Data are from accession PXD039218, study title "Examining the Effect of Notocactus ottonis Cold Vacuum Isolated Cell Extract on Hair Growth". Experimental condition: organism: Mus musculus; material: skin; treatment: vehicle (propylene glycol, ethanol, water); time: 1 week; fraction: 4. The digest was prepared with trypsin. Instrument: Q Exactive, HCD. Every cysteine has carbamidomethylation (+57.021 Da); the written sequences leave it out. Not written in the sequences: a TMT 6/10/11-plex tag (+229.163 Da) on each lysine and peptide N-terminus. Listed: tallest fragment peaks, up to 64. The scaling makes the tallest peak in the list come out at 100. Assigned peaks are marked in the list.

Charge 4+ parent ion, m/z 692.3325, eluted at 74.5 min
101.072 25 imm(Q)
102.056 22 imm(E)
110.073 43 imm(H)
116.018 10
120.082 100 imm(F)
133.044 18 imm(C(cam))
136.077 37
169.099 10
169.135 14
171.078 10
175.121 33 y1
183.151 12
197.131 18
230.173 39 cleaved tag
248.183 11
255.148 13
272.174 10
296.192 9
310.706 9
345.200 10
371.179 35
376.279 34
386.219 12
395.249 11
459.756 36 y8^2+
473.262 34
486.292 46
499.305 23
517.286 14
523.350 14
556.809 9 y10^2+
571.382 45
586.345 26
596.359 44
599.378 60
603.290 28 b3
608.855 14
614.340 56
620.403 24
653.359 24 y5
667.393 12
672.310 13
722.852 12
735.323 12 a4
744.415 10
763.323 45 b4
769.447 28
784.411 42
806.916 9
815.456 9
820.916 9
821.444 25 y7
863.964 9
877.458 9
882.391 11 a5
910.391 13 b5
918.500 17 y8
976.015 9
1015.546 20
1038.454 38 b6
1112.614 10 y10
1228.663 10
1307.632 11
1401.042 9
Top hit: EEDCFQILDDCPPPPAPFPHR
Confidence in the match: 95%
Formula: C120[13C]4H181N30[15N]O37S2
Calculated monoisotopic mass: 2765.2781 Da
Share of listed intensity explained: 38%
Bonds covered: 9 of 20
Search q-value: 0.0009
Measured neutral mass: 2765.301 Da
Stretches of unproven order: E1-D3, I7-C11, P15-A16, P17-H20